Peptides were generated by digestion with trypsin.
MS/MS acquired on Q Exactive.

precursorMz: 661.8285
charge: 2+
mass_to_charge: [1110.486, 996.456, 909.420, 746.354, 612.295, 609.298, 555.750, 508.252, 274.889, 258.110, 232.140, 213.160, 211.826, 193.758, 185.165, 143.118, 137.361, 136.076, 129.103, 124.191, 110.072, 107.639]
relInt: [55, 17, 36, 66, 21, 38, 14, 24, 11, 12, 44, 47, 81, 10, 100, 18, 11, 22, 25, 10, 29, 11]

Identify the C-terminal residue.
Residue: arginine (R).

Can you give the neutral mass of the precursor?
1321.642 Da, obtained as 2 × (m/z − 1.00728).

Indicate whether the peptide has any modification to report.
None.

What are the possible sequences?
VLNSYHTFEGR (secure)

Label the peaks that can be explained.
y2: 232.140
y4: 508.252
y5: 609.298
y6: 746.354
y7: 909.420
y8: 996.456
y9: 1110.486
y9^2: 555.750
y10^2: 612.295
b2: 213.160
a2: 185.165
imm H: 110.072
imm Y: 136.076